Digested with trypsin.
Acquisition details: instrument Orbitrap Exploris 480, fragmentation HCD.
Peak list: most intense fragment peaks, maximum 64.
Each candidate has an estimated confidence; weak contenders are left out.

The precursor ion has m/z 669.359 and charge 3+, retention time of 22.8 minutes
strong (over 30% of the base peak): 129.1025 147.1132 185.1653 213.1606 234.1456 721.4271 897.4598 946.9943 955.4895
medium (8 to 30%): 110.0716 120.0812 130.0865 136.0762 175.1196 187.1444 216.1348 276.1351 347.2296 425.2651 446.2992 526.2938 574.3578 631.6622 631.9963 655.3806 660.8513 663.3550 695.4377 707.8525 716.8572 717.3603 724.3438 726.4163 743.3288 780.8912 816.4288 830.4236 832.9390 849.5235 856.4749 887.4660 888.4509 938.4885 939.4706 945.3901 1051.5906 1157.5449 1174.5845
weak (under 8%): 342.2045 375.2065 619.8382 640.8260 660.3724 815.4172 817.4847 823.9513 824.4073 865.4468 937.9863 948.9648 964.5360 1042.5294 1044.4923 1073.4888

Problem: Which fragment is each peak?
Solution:
mz,ion
120.0812,imm(F)
129.1025,y1-H2O
130.0865,y1-NH3
147.1132,y1
185.1653,a2
213.1606,b2
216.1348,y2-H2O
234.1456,y2
276.1351,internal-FQ
342.2045,b3
347.2296,y3
375.2065,internal-FQV
425.2651,y7²⁺
446.2992,y4
526.2938,y9²⁺
574.3578,y5
631.6622,y16³⁺
631.9963,y16³⁺ M+1
640.8260,y11²⁺
663.3550,p-H2O³⁺
707.8525,b12-H2O²⁺
716.8572,b12²⁺
717.3603,b12²⁺ M+1
721.4271,y6
726.4163,b6
780.8912,b13²⁺
830.4236,b14²⁺
832.9390,y14²⁺
849.5235,y7
888.4509,y15-H2O²⁺
897.4598,y15²⁺
937.9863,y16-H2O²⁺
938.4885,y16-NH3²⁺
946.9943,y16²⁺
955.4895,b8
1042.5294,b9
1051.5906,y9
1157.5449,b10

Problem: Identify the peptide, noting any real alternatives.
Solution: IVELRDNDSDKFQVLSK
Probability: 99%